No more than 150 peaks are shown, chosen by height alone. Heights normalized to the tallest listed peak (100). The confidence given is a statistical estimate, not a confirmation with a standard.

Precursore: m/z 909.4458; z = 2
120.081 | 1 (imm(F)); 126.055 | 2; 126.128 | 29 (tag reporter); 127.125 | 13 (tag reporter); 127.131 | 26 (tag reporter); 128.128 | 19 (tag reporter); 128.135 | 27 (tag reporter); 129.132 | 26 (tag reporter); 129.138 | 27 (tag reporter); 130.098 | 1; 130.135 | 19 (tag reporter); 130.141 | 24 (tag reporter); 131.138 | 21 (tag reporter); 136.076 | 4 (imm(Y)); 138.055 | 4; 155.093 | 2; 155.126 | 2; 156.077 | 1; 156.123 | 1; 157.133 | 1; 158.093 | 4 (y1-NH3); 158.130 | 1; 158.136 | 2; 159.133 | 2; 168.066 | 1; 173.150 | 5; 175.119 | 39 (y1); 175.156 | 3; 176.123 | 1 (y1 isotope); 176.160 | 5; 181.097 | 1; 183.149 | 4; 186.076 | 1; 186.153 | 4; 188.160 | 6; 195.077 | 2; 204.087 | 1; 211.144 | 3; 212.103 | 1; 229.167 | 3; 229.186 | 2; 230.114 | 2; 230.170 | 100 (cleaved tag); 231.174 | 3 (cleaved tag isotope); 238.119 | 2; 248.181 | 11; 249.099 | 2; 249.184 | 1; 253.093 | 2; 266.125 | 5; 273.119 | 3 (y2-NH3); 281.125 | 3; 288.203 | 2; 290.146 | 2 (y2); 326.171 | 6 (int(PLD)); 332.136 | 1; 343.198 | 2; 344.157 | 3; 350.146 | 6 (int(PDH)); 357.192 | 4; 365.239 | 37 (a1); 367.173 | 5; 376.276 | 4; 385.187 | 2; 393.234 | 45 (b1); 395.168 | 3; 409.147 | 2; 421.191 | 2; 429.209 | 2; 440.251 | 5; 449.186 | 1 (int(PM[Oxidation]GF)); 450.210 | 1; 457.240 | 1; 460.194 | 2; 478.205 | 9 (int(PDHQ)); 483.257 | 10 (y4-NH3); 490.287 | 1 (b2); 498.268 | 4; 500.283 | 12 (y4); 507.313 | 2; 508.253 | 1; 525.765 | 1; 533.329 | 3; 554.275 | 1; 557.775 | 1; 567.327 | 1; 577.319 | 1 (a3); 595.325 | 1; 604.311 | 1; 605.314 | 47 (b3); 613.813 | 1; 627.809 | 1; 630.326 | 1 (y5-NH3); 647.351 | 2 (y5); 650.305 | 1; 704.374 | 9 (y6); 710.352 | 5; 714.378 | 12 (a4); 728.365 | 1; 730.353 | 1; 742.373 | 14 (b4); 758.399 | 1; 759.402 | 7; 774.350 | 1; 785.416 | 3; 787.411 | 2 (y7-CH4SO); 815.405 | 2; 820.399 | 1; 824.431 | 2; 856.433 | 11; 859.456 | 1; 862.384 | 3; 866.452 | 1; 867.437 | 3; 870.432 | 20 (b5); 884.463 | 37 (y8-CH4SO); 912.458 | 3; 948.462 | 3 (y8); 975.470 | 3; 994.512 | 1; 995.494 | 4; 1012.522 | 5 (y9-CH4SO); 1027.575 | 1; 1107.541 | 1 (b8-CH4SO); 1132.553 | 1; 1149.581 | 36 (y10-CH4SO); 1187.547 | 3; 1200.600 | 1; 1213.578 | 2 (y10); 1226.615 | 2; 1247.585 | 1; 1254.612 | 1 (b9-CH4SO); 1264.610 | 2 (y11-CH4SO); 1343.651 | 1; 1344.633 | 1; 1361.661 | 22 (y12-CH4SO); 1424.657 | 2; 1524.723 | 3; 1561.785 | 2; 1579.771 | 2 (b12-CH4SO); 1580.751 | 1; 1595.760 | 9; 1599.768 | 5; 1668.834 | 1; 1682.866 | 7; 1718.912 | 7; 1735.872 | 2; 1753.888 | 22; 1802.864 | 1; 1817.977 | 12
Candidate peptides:
1) [TMT6plex]-YPDHQPM[Oxidation]GFPLDR (prob. 98%)
Elemental formula: C79[13C]4H121N20[15N]O23S | Calculated mass: 1816.8769 Da | Observed mass: 1816.877 Da | Residues whose order the peaks leave open: P6-M7, P10-L11

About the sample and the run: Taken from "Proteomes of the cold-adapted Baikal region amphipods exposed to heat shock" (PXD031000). Recorded for this sample: organism: Eulimnogammarus cyaneus; material: whole body; mixed conditions: heat shock (24.6 °C, 24 h), control 6 °C before and after exposition, pooled reference. Digestion enzyme: trypsin. Source instrument: Q Exactive. Note that fragments of known charge are reported as if singly charged.